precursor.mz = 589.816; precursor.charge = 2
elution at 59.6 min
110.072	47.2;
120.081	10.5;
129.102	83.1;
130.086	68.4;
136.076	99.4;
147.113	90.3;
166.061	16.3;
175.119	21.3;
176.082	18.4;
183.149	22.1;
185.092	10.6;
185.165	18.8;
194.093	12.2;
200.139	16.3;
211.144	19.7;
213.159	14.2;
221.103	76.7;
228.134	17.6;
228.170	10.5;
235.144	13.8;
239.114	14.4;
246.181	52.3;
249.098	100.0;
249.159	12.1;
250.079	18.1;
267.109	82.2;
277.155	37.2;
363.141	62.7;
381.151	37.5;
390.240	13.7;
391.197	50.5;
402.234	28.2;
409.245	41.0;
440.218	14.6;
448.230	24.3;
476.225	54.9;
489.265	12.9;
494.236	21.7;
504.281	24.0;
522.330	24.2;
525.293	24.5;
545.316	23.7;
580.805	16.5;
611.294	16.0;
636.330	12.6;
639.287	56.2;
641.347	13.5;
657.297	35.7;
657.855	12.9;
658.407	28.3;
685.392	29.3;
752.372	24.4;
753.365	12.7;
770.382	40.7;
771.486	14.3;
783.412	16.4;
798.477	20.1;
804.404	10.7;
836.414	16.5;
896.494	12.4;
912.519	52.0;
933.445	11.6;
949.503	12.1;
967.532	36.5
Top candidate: EHNLYLYVK
Chance of being right: 0.99
Matched intensity: 71%; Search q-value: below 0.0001; Protein match: Large ribosomal subunit protein uL4 (rplD, A0AAI8MM50)
Peaks accounted for:
  249.098 b2-H2O
  136.076 imm(Y)
  147.113 y1
  129.102 y1-H2O
  267.109 b2
  130.086 y1-NH3
  363.141 b3-H2O
  639.287 b5-H2O
  476.225 b4-H2O
  246.181 y2
  912.519 y7
  391.197 internal NLY
  110.072 imm(H)
  409.245 y3
  770.382 b6
  381.151 b3
  277.155 internal LY
  657.297 b5
  685.392 y5
  525.293 y8²⁺
  752.372 b6-H2O
  522.330 y4
  504.281 internal NLYL
  494.236 b4
  798.477 y6
  228.134 internal NL
  580.805 precursor-H2O²⁺
  200.139 internal NL-CO
  440.218 internal YLY
  239.114 a2
  390.240 internal LYL
  249.159 internal LY-CO
  933.445 b7
  228.170 y2-H2O

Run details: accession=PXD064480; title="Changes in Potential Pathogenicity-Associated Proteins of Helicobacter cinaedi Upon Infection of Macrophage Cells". The sample was sourced from Helicobacter cinaedi CCUG 18818 = ATCC BAA-847. The sample: strain: ATCC BAA-847. Enzyme: trypsin. Instrument: Q Exactive HF.